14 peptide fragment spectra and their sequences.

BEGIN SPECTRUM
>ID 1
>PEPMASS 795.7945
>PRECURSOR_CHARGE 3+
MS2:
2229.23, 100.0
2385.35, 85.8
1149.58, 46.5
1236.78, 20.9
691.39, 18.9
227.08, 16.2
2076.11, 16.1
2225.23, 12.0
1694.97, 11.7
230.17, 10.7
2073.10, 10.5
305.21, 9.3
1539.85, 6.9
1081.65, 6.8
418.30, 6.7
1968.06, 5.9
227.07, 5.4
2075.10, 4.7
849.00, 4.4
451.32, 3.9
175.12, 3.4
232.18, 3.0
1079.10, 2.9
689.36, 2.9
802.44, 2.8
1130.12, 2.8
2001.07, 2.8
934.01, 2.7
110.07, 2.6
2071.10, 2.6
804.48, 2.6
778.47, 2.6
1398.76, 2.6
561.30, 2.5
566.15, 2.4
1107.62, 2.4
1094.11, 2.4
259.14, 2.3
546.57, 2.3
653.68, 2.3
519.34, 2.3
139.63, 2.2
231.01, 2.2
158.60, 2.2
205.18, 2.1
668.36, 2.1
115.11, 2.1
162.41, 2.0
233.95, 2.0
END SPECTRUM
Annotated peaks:
y1: 175.12
y5: 561.30
y6: 689.36
y7: 802.44
y10: 1149.58
y12: 1694.97
y14^2: 934.01
y15: 1968.06
b1: 418.30
b2: 519.34
b4: 691.39
b5: 804.48
b6: 1236.78
b10^2: 849.00
y2-17: 259.14
parent: 2385.35
intact tag: 305.21
Top candidate: (+304.21)-LTGDLK(+304.21)PSYLQGEVTR
How sure: firm, 99%
Elemental formula: C94[13C]14H179N23[15N]4O32
Matched intensity: 49%

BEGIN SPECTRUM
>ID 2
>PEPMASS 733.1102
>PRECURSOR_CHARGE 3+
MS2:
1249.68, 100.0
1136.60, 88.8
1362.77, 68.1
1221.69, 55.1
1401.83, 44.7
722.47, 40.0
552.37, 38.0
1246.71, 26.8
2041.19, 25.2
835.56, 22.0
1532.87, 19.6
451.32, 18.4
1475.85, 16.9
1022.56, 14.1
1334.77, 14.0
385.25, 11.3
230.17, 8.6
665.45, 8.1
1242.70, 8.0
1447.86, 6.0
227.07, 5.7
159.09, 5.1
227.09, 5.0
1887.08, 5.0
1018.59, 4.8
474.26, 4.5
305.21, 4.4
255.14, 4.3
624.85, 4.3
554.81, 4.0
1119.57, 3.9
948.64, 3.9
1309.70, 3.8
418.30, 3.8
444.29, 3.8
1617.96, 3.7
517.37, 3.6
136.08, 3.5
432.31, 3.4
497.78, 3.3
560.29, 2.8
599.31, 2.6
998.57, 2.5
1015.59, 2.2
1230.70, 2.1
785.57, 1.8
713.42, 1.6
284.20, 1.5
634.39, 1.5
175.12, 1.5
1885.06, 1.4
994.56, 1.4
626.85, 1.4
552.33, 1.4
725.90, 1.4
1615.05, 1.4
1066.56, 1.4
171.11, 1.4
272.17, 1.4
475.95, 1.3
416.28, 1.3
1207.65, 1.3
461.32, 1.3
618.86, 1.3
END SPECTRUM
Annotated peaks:
y1: 451.32
y2: 552.37
y3: 665.45
y4: 722.47
y5: 835.56
y6: 948.64
b1: 461.32
b6: 1022.56
b7: 1136.60
b8: 1249.68
b9: 1362.77
b10: 1475.85
b11: 1532.87
b4-17: 713.42
b7-17: 1119.57
b7-17^2: 560.29
a6: 994.56
a8: 1221.69
a9: 1334.77
a10: 1447.86
internal LG: 171.11
internal LLG: 284.20
imm(Y): 136.08
intact tag: 305.21
Top candidate: (+304.21)-RPATYENLLLGITK(+304.21)
How sure: firm, 99%
Elemental formula: C88[13C]14H171N21[15N]4O27
Matched intensity: 71%

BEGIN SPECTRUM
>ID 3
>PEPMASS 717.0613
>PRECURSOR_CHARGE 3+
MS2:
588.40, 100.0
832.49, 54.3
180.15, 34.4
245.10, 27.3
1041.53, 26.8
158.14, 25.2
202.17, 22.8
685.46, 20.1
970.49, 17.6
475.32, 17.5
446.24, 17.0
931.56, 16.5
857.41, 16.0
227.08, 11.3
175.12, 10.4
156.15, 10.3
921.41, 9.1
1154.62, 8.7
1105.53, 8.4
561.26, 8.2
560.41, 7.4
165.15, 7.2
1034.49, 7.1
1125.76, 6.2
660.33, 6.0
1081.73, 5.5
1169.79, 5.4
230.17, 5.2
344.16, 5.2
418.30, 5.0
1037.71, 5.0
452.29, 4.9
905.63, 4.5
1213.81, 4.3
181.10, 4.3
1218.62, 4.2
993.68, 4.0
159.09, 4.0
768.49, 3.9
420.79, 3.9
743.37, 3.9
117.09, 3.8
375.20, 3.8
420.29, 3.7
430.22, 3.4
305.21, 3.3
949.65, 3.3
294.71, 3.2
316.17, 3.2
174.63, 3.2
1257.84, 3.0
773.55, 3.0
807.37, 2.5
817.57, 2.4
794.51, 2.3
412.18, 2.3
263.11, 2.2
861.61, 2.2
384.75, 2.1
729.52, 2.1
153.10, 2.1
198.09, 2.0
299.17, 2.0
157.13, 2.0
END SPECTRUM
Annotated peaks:
y1: 175.12
y3: 375.20
y4: 446.24
y5: 561.26
y6: 660.33
y7: 807.37
y8: 921.41
y9: 1034.49
y10: 1105.53
y11: 1218.62
b1: 418.30
b2: 475.32
b3: 588.40
b4: 685.46
b5: 832.49
b6: 931.56
y7-64: 743.37
y8-64: 857.41
y9-64: 970.49
y10-64: 1041.53
y11-64: 1154.62
b5-64: 768.49
a3: 560.41
internal PM(+15.99): 245.10
internal ALN: 299.17
internal PM(+15.99)V: 344.16
intact tag: 305.21
Top candidate: (+304.21)-LGLPM(+15.99)VLALNM(+15.99)VDAAER
How sure: firm, 99%
Elemental formula: C87[13C]7H162N22[15N]2O28S2
Matched intensity: 65%

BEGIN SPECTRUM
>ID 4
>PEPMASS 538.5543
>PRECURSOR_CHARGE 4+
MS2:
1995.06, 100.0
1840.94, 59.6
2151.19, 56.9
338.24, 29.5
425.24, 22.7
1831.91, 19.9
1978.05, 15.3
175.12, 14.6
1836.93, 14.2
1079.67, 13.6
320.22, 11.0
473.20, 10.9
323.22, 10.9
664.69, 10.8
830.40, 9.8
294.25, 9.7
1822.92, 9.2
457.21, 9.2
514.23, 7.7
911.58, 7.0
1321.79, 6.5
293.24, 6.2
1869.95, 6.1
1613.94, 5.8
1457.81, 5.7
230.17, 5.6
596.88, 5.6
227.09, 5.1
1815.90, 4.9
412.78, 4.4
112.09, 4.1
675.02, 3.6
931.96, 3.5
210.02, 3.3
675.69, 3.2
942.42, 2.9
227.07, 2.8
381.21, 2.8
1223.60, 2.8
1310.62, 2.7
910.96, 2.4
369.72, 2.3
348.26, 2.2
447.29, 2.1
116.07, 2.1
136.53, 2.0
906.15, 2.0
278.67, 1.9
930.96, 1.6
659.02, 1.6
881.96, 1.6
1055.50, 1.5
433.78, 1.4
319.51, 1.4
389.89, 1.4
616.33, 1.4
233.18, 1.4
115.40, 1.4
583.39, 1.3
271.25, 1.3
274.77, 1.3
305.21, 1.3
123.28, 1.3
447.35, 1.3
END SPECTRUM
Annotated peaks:
y1: 175.12
y4^2: 278.67
y6: 830.40
b2^2: 412.78
b3: 911.58
b5: 1079.67
b6^2: 596.88
b7: 1321.79
y7-17: 942.42
y8-17: 1055.50
y10-17: 1223.60
y11-17: 1310.62
b3-18^2: 447.29
parent: 2151.19
imm(R-17): 112.09
intact tag: 305.21
Top candidate: (+304.21)-SK(+304.21)SPALENC(+57.02)PQRR
How sure: good, 90%
Elemental formula: C78[13C]14H157N25[15N]4O27S
Matched intensity: 24%

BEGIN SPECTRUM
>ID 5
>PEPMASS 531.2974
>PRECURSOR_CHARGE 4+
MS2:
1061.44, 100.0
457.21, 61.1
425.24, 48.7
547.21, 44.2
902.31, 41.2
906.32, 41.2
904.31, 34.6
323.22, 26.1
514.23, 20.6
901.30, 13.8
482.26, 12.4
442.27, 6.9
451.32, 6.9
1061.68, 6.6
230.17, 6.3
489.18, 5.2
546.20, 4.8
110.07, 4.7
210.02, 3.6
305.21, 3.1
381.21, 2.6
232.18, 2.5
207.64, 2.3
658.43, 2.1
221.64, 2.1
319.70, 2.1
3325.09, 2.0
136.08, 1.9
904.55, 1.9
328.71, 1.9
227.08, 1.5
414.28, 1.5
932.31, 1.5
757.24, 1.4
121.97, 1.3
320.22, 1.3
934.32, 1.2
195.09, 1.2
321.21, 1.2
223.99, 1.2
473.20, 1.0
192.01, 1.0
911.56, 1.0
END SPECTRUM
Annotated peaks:
y1: 451.32
b1: 442.27
b1^2: 221.64
b3^2: 328.71
b6: 911.56
b3-18^2: 319.70
a1: 414.28
imm(H): 110.07
imm(Y): 136.08
intact tag: 305.21
Top candidate: (+304.21)-HITVVGHYGC(+57.02)SGVK(+304.21)
How sure: good, 90%
Elemental formula: C82[13C]14H154N22[15N]4O25S
Matched intensity: 6%

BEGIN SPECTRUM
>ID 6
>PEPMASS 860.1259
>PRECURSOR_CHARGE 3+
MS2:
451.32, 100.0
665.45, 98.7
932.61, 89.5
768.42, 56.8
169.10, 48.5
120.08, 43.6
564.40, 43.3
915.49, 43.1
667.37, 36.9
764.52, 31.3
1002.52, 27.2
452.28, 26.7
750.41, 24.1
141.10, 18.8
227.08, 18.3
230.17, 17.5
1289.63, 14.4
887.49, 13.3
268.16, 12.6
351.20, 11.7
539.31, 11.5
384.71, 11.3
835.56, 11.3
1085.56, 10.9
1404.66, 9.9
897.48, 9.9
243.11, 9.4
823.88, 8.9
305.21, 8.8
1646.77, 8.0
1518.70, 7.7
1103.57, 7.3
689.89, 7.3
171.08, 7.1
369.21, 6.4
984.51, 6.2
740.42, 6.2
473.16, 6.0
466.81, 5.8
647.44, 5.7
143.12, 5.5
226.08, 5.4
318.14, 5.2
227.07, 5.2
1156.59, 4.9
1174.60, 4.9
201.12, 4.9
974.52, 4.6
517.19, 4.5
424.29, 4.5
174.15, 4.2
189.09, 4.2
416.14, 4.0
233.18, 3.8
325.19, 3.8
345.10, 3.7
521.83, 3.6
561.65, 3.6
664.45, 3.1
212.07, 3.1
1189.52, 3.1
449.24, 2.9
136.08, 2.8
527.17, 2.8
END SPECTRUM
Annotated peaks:
y1: 451.32
y2: 564.40
y3: 665.45
y4: 764.52
y5: 835.56
y6: 932.61
y6^2: 466.81
b1: 452.28
b2: 539.31
b3: 667.37
b4: 768.42
b5: 915.49
b6: 1002.52
b7: 1103.57
b8: 1174.60
b9: 1289.63
b10: 1404.66
b11: 1518.70
b12: 1646.77
y3-18: 647.44
y7-18^2: 521.83
b4-18: 750.41
b5-18: 897.48
b6-18: 984.51
b7-18: 1085.56
b8-18: 1156.59
a1: 424.29
a4: 740.42
a5: 887.49
a6: 974.52
internal PA-28: 141.10
internal PA: 169.10
internal ST-18: 171.08
internal ST: 189.09
internal VT: 201.12
internal NQ: 243.11
internal PAV: 268.16
internal DDN: 345.10
internal PAVT: 369.21
internal ADDN: 416.14
internal DDNQ: 473.16
imm(F): 120.08
intact tag: 305.21
Top candidate: (+304.21)-FSQTFSTADDNQPAVTIK(+304.21)
How sure: firm, 99%
Elemental formula: C102[13C]14H182N24[15N]4O37
Matched intensity: 87%

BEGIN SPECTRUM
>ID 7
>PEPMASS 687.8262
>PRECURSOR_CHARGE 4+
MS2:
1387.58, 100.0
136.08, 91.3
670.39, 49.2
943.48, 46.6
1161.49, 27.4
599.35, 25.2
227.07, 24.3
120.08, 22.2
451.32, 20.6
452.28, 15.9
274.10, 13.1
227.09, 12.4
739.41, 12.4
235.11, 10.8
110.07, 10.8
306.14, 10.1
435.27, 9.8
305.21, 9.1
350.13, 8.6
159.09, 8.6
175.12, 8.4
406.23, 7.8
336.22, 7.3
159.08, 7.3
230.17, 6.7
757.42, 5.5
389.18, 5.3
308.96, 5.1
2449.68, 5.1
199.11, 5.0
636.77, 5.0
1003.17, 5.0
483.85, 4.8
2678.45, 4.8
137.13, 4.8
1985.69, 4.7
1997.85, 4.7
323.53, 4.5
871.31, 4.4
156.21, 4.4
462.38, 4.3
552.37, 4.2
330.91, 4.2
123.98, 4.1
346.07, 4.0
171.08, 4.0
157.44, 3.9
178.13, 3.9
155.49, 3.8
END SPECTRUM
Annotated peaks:
y1: 175.12
y3: 435.27
y9: 1161.49
y11: 1387.58
b1: 452.28
b2: 599.35
b3: 670.39
b4: 757.42
b6: 943.48
y10-18^2: 636.77
b4-18: 739.41
internal AS: 159.08
internal YA: 235.11
internal SAD: 274.10
internal FAS: 306.14
internal ADY: 350.13
imm(H): 110.07
imm(F): 120.08
imm(Y): 136.08
intact tag: 305.21
Top candidate: (+304.21)-FFASADYAALPEGPC(+57.02)HC(+57.02)DLFR
How sure: good, 90%
Elemental formula: C118[13C]7H179N29[15N]2O35S2
Matched intensity: 72%

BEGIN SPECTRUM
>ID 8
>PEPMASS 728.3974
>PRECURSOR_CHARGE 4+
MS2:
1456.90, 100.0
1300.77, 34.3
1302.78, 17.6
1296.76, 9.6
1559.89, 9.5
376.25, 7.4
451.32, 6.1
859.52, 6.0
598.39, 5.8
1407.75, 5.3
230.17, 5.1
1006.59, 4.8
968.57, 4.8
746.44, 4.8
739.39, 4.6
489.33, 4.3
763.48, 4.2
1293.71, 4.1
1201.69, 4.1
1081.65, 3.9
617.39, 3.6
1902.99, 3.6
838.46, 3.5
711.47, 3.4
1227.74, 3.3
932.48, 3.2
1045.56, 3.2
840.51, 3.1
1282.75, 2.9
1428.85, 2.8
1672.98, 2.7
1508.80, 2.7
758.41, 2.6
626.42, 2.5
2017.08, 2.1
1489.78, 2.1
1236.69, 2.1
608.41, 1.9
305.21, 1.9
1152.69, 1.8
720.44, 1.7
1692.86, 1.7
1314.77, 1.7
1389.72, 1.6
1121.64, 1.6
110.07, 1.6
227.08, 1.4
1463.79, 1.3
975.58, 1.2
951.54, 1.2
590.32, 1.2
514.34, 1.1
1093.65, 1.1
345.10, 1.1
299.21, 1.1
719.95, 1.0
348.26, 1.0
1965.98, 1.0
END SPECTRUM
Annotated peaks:
y1: 451.32
y12: 1692.86
y14: 1902.99
b4: 739.39
b5: 838.46
intact tag: 305.21
Top candidate: (+304.21)-FTGEVVAPLNVEGDRNPSSWK(+304.21)
How sure: good, 90%
Elemental formula: C118[13C]14H206N30[15N]4O39
Matched intensity: 7%

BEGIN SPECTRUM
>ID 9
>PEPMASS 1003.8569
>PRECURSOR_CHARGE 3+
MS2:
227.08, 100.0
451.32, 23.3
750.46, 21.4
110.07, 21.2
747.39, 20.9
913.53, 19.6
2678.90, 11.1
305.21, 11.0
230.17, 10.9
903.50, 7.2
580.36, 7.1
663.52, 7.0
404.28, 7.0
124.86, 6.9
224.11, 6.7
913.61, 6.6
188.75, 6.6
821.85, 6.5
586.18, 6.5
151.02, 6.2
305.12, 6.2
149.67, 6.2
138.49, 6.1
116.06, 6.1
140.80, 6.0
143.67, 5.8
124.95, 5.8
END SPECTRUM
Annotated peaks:
y1: 451.32
y2: 580.36
y4: 750.46
y5: 913.53
b1: 404.28
b4: 747.39
imm(H): 110.07
intact tag: 305.21
Top candidate: (+304.21)-VNNDLSNAEQVLDQDHYGLEK(+304.21)
How sure: good, 90%
Elemental formula: C117[13C]14H207N31[15N]4O45
Matched intensity: 37%

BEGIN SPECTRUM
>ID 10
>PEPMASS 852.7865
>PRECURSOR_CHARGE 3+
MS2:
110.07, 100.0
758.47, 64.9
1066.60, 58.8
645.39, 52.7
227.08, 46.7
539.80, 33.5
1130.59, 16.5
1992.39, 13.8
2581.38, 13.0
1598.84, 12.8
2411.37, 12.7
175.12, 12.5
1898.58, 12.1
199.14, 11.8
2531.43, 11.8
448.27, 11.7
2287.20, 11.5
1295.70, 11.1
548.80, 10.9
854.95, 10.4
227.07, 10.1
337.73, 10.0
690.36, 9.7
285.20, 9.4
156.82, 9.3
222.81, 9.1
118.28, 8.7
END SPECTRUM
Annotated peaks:
y1: 175.12
y10: 1130.59
b4: 645.39
b5: 758.47
b6^2: 448.27
b8^2: 548.80
y10-64: 1066.60
y12-64: 1295.70
b8-18^2: 539.80
imm(H): 110.07
Top candidate: (+304.21)-TAPALHSNTTQPTQLM(+15.99)ANAIR
How sure: good, 90%
Elemental formula: C102[13C]7H183N31[15N]2O35S
Matched intensity: 63%

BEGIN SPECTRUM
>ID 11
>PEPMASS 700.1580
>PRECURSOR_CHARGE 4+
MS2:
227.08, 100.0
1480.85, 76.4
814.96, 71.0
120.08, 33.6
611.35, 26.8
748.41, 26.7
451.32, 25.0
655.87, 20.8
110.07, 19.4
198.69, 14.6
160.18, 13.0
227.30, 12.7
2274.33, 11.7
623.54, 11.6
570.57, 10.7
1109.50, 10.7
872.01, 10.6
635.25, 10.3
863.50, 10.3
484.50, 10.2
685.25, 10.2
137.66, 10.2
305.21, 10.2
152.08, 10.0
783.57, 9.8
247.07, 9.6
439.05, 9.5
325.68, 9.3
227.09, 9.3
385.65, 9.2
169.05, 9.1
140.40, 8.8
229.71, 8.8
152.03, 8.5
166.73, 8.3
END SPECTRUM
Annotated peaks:
y1: 451.32
y2: 611.35
y3: 748.41
b6^2: 655.87
b8: 1480.85
imm(H): 110.07
imm(F): 120.08
intact tag: 305.21
Top candidate: (+304.21)-EK(+304.21)ELSDLGFIPLVHC(+57.02)K(+304.21)
How sure: good, 90%
Elemental formula: C109[13C]21H212N24[15N]6O34S
Matched intensity: 36%

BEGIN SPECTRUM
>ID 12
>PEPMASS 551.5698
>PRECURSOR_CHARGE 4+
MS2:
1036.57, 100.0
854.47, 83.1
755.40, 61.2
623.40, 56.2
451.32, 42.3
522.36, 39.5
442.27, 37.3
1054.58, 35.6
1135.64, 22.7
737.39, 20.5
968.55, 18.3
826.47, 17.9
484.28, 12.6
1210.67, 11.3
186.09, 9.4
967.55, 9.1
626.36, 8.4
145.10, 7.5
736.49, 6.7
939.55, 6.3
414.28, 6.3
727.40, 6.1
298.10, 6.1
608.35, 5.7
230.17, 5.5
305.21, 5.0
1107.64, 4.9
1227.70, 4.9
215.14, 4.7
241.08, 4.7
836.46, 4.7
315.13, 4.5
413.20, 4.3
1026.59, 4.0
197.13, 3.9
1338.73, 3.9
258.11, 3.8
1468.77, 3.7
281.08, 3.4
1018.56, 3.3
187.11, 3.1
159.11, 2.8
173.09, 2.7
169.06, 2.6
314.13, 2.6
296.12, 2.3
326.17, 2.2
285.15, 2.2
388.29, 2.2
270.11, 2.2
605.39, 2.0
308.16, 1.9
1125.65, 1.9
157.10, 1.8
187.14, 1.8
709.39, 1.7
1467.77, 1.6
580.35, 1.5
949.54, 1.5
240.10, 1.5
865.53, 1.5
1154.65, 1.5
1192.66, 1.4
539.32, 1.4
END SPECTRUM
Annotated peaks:
y1: 451.32
y2: 522.36
y3: 623.40
y4: 736.49
y5: 865.53
b1: 442.27
b2: 539.32
b3: 626.36
b4: 755.40
b5: 854.47
b6: 967.55
b6^2: 484.28
b7: 1054.58
b9: 1210.67
b10: 1338.73
b11: 1467.77
y3-18: 605.39
b3-18: 608.35
b4-18: 737.39
b5-18: 836.46
b6-18: 949.54
b7-18: 1036.57
b8-18: 1135.64
b9-18: 1192.66
a1: 414.28
a4: 727.40
a5: 826.47
a6: 939.55
a7: 1026.59
internal TA-28: 145.10
internal VG: 157.10
internal SV-28: 159.11
internal TA: 173.09
internal GQ: 186.09
internal SV: 187.11
internal IT-28: 187.14
internal IT-18: 197.13
internal IT: 215.14
internal QE-18: 240.10
internal QE: 258.11
internal VGQ: 285.15
internal PSE-18: 296.12
internal PSE: 314.13
internal GQE: 315.13
internal PSEV: 413.20
intact tag: 305.21
Top candidate: (+304.21)-HPSEVLSVGQEITAK(+304.21)
How sure: firm, 99%
Elemental formula: C85[13C]14H165N21[15N]4O30
Matched intensity: 90%

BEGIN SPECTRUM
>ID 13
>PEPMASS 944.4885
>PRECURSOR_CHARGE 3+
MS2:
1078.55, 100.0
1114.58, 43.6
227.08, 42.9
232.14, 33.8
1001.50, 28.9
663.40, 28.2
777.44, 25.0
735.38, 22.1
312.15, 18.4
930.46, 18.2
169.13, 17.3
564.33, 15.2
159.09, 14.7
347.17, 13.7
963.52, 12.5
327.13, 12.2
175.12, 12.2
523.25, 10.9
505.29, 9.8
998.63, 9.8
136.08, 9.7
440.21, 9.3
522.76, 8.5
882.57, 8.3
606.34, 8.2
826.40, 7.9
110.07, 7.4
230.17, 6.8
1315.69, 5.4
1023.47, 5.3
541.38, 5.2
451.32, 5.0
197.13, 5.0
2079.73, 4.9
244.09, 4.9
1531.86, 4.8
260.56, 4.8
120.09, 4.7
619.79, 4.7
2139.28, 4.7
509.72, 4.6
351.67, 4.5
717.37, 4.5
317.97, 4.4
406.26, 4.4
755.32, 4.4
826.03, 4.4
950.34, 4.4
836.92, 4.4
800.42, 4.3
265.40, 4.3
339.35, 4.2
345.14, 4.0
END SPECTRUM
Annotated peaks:
y1: 175.12
y2: 232.14
y3: 347.17
y8: 930.46
y9: 1001.50
y10: 1114.58
b1: 406.26
b3: 564.33
b4: 663.40
b5: 777.44
b6: 963.52
b7: 1078.55
internal PV-28: 169.13
internal PV: 197.13
internal DQ: 244.09
internal DPV: 312.15
internal DQT-18: 327.13
internal DQT: 345.14
internal PVDQ: 440.21
imm(W): 159.09
Top candidate: (+304.21)-TGTVNWDPVDQTVLANEQVIDGR
How sure: firm, 99%
Elemental formula: C116[13C]7H196N32[15N]2O42
Matched intensity: 63%

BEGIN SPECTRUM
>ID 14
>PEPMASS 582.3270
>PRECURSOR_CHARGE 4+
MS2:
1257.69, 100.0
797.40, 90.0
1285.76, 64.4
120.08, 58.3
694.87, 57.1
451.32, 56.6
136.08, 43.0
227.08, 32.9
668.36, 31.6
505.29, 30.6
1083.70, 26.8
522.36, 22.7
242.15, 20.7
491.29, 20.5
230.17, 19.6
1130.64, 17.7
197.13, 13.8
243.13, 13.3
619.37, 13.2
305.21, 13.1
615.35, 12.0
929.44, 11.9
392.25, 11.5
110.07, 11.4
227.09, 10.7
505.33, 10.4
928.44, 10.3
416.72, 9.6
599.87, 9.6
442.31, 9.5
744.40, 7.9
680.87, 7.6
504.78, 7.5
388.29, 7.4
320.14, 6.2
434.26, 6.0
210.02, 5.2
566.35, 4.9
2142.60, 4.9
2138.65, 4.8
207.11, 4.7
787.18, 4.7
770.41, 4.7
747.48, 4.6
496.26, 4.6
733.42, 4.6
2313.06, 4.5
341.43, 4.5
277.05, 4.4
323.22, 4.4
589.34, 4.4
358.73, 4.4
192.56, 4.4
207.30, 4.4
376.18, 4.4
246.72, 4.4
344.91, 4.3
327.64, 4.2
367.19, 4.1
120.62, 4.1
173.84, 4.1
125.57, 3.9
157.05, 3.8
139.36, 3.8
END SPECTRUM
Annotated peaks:
y1: 451.32
y2^2: 442.31
y4: 1083.70
y5^2: 599.87
y6: 1285.76
b1: 434.26
b2: 505.29
b3: 668.36
b4: 797.40
b5: 928.44
imm(Y): 136.08
intact tag: 305.21
b5 iso1: 929.44
Top candidate: (+304.21)-EAYEMLSDAEK(+304.21)K(+304.21)
How sure: firm, 99%
Elemental formula: C84[13C]21H171N17[15N]6O32S
Matched intensity: 40%

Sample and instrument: Protease: trypsin. The instrument was Orbitrap Exploris 480. Fragment peaks have been charge-reduced to 1+ wherever their charge could be determined.